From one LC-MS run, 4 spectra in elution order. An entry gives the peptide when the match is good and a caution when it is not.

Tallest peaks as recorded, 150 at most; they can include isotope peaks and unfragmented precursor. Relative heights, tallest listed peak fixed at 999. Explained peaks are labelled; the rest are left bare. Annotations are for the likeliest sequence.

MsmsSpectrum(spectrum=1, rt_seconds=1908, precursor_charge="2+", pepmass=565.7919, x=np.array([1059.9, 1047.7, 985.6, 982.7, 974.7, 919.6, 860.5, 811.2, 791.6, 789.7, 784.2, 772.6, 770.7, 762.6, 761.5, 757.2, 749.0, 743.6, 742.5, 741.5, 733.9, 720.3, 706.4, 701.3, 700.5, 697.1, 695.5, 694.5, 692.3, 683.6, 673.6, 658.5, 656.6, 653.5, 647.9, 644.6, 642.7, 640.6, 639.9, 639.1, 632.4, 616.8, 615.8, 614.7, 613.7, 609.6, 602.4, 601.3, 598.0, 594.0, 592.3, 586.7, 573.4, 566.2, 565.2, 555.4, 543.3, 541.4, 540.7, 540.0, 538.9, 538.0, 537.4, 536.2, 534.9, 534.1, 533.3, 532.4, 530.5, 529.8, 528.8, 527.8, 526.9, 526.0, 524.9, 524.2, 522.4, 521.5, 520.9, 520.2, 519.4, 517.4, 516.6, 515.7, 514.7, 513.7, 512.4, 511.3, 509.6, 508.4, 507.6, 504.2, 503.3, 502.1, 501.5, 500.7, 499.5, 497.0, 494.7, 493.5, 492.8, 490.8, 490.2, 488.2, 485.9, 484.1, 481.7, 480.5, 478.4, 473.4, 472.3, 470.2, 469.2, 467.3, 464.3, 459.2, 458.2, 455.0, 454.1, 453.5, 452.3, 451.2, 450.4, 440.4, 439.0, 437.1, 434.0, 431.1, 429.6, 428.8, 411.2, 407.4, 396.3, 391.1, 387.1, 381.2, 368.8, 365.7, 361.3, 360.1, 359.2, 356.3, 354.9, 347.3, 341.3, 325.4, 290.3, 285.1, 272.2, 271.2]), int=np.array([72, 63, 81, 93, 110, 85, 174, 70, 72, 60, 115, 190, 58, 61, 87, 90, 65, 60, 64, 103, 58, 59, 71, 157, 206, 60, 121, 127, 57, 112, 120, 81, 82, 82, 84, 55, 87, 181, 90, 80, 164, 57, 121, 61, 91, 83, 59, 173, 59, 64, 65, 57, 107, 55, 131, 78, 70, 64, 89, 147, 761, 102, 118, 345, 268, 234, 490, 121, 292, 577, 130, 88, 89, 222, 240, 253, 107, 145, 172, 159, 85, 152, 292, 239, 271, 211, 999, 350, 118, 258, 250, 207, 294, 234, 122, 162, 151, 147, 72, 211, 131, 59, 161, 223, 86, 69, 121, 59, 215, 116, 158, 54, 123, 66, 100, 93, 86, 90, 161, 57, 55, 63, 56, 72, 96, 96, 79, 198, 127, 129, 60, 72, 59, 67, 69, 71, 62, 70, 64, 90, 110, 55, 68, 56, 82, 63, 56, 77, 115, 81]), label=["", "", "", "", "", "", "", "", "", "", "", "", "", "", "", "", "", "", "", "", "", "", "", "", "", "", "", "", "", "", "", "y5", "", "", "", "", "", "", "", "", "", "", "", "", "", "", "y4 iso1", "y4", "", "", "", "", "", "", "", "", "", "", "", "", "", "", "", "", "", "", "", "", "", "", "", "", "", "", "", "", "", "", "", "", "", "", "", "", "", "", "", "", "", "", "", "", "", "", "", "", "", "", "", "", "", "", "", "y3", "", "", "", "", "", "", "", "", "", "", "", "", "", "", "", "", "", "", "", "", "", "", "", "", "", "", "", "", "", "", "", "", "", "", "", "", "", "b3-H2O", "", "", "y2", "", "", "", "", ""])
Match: VNC[Carbamidomethyl]VGLFH[Carbamidomethyl]K
Confidence: 20%
Could also be: [Carbamidomethyl]-VNC[Carbamidomethyl]VGLFHK, probability 15%
The site of the modification is ambiguous.

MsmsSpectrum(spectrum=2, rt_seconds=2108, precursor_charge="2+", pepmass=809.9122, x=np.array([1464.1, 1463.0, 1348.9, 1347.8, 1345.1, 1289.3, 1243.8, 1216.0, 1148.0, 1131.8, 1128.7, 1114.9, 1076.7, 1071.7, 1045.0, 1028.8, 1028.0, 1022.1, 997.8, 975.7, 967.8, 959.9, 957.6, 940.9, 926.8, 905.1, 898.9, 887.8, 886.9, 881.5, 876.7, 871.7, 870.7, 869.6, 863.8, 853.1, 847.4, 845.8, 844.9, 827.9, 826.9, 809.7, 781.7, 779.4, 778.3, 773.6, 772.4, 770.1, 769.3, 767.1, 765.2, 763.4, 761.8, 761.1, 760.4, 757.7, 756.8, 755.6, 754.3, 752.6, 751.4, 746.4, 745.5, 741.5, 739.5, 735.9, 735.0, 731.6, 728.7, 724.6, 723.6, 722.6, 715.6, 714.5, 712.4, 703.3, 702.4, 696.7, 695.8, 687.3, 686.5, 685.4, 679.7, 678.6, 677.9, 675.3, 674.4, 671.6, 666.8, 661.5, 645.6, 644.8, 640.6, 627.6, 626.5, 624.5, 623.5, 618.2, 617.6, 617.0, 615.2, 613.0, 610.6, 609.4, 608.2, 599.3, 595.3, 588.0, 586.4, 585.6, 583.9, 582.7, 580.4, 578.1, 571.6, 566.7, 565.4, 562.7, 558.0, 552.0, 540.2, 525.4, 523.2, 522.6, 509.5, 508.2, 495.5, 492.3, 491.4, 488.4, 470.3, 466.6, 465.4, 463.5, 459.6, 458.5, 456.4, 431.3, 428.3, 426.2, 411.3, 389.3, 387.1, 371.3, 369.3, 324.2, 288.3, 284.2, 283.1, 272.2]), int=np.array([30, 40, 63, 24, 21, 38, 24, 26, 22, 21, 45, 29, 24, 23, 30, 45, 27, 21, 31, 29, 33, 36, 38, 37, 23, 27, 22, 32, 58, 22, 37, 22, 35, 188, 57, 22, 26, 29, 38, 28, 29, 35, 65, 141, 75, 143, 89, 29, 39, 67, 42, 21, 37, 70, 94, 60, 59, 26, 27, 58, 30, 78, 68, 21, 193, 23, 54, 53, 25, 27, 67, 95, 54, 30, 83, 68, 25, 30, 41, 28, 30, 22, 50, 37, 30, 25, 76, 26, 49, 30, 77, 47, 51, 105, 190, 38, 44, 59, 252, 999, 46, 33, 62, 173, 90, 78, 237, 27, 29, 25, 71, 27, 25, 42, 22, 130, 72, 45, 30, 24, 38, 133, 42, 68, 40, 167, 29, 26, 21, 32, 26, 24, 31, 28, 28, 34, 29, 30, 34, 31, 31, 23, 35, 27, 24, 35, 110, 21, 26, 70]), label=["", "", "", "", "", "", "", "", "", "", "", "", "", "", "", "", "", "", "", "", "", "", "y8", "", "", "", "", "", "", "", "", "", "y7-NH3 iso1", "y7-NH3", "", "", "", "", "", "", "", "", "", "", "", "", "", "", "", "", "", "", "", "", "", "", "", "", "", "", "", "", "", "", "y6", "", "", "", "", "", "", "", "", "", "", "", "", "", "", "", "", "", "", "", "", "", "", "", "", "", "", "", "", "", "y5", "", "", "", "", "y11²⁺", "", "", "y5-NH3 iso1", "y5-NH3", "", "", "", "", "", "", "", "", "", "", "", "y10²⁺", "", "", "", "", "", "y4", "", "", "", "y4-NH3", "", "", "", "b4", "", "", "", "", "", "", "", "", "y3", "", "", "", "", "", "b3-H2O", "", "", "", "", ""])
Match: [Carbamidomethyl]-VDDTSSAFITPRPR
Confidence: 40%
Could also be: VD[Carbamidomethyl]DTSSAFITPRPR, probability 25%; VDD[Carbamidomethyl]TSSAFITPRPR, probability 10%
The site of the modification is ambiguous.

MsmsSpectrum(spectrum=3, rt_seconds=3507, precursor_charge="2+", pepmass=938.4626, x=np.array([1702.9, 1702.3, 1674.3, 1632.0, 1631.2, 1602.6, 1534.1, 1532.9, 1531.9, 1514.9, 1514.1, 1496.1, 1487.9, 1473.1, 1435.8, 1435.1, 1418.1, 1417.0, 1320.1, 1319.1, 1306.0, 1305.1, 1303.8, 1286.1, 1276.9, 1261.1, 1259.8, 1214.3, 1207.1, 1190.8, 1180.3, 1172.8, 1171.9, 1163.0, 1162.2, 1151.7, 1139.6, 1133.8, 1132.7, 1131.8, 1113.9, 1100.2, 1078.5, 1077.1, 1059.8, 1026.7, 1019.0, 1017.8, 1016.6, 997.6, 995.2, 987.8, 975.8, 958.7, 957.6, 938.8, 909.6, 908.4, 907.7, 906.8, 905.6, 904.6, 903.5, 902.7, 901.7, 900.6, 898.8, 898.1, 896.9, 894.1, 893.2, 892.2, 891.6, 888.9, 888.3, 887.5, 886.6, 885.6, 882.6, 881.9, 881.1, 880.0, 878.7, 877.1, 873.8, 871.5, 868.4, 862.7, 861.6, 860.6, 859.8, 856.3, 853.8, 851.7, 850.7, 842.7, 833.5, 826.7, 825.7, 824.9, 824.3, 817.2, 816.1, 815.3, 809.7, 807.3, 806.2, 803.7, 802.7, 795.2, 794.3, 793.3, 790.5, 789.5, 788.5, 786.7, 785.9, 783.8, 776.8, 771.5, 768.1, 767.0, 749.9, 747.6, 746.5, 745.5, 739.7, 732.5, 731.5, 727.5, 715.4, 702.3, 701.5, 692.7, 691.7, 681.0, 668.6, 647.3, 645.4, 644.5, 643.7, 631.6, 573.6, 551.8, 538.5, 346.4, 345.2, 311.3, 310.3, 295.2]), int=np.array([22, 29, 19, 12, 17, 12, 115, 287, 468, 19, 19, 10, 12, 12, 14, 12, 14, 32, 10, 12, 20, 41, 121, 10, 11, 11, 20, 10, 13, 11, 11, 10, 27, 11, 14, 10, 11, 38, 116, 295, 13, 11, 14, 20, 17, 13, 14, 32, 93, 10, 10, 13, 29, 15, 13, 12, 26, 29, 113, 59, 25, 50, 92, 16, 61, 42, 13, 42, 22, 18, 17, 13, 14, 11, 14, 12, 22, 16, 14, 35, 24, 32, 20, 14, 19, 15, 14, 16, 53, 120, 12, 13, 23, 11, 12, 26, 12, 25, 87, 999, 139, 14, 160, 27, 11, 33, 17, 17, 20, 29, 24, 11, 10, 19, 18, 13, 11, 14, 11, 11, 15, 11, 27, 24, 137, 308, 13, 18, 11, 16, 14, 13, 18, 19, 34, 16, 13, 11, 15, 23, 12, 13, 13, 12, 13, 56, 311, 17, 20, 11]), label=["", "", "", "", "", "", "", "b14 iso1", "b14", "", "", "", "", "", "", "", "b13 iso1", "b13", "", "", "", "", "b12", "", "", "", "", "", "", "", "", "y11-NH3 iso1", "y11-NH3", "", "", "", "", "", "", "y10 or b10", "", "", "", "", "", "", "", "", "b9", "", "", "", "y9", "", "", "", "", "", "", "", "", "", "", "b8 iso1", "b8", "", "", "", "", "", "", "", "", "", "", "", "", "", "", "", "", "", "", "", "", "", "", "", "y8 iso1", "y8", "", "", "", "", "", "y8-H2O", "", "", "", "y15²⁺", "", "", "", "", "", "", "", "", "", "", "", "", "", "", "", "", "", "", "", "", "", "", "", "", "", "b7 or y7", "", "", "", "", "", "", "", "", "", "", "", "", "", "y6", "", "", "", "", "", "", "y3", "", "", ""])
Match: VEPSQFGRDDTALN[Deamidated]GIR
Confidence: 99%
Formula: C79H126N24O29
Mass error: -0.9 ppm
Intensity explained: 51%
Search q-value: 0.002
Residues whose order the peaks leave open: V1-E2, P3-R8, D10-T11, G15-R17

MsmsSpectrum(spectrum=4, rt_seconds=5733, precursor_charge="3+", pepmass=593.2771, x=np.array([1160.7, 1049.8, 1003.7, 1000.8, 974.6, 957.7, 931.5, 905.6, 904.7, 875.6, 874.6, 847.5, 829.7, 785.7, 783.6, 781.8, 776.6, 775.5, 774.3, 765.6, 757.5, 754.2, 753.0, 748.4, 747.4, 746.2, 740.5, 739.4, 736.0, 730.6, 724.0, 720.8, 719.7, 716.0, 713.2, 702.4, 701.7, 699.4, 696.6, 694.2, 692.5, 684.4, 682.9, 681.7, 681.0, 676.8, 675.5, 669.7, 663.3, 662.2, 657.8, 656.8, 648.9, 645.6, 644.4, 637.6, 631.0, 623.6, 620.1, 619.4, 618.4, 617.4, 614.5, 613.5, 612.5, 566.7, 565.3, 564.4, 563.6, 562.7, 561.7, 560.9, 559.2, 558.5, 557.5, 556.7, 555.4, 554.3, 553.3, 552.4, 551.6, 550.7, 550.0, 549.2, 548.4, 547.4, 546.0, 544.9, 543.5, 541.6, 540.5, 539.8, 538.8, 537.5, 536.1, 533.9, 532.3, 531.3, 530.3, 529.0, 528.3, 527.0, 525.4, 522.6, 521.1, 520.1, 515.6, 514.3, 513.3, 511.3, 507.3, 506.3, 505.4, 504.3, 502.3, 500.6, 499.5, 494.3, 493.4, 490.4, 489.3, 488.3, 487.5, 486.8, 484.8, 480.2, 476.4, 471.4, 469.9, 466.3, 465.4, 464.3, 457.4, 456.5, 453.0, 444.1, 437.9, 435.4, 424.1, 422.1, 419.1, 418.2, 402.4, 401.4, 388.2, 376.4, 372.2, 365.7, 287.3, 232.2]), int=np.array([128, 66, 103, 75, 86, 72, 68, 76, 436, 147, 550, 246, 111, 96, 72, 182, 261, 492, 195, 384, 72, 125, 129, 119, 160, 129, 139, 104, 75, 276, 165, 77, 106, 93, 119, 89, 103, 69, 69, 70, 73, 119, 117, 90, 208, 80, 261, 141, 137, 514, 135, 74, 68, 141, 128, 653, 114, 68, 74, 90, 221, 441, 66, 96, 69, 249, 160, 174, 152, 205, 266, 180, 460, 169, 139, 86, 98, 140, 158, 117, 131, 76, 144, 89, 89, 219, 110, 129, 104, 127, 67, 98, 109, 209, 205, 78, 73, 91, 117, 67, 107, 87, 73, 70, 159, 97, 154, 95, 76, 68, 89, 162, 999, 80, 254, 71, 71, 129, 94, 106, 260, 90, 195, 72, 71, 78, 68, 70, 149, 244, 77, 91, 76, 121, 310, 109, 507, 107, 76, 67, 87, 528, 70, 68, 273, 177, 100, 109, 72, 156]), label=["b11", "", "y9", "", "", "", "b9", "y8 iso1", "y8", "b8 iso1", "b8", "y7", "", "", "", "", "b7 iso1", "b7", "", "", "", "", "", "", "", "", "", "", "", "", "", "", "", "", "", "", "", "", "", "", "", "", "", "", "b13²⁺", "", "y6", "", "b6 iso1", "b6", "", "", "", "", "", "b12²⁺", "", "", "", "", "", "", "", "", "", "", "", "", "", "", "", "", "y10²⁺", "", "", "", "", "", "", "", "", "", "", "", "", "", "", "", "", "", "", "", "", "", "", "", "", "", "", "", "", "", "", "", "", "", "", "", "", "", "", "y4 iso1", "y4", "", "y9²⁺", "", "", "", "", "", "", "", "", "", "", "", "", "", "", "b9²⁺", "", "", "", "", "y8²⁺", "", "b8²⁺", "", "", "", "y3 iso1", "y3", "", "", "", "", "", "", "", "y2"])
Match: C[Carbamidomethyl]SDEAVLVGD[Carbamidomethyl]GLSWGR
Confidence: 90%
Formula: C74H116N22O27S
Mass error: -0.4 ppm
Intensity explained: 35%
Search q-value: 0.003
Residues whose order the peaks leave open: C1-V6, G15-R16

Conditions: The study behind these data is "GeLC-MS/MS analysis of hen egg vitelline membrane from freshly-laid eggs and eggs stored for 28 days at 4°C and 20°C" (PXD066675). The specimen is from Gallus gallus. The study asks how the proteome of the hen egg vitelline membrane changes during 28 days of egg storage at 4 °C and at 20 °C. Membranes from freshly laid eggs and from stored eggs were pooled (six pools of four eggs per condition) and analysed by label-free GeLC-MS/MS in technical triplicate. Peptides were produced with trypsin as the protease. These spectra were measured on LTQ Orbitrap Velos. Fragments were measured at unit resolution, so match them within 0.5 m/z.